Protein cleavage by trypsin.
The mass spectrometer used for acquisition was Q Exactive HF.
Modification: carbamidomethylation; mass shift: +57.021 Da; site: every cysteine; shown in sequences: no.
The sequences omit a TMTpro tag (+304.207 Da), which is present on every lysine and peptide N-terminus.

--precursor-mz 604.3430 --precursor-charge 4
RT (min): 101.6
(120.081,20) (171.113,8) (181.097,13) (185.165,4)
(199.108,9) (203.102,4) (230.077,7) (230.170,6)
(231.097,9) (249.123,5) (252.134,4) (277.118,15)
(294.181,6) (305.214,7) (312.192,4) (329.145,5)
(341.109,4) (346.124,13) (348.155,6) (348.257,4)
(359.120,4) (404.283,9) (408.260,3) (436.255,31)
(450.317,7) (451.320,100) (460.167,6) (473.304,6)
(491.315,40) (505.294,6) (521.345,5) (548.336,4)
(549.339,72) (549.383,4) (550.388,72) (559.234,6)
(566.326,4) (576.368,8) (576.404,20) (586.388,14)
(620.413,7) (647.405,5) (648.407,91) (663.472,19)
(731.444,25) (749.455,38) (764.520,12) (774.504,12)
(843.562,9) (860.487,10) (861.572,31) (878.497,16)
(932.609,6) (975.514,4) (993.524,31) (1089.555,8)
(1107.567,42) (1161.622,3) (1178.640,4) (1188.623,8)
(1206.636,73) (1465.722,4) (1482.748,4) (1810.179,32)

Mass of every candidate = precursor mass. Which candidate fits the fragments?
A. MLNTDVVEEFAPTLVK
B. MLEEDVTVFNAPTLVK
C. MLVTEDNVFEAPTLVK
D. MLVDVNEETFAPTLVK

C = MLVTEDNVFEAPTLVK. Matched b and y ions: 10 for A, 9 for B, 15 for C and 10 for D.

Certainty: firm, 99%
Fragment annotation: y1 +K 451.320 | y2 +V 550.388 | y3 +L 663.472 | y4 +T 764.520 | y5 +P 861.572 | y6 +A 932.609 | b1 +M 436.255 | b2 +L 549.339 | b3 +V 648.407 | b4 +T 749.455 | b5 +E 878.497 | b6 +D 993.524 | b7 +N 1107.567 | b8 +V 1206.636 | b10 +FE 1482.748 | y5-H2O 843.562 | b4-H2O 731.444 | b5-H2O 860.487 | b6-H2O 975.514 | b7-H2O 1089.555 | b8-H2O 1188.623 | b10-NH3 1465.722 | a1 408.260 | a2 521.345 | a3 620.413 | a8 1178.640 | internal-PT-CO 171.113 | internal-PT-H2O 181.097 | internal-PT 199.108 | internal-TE-CO 203.102 | internal-DN 230.077 | internal-TE 231.097 | internal-FE-CO 249.123 | internal-FE 277.118 | internal-PTL-H2O 294.181 | internal-PTL 312.192 | internal-DNV 329.145 | internal-EDN-H2O 341.109 | internal-TED 346.124 | internal-FEA 348.155 | internal-EDN 359.120 | internal-TEDN 460.167 | immonium F 120.081 | tag ion 305.214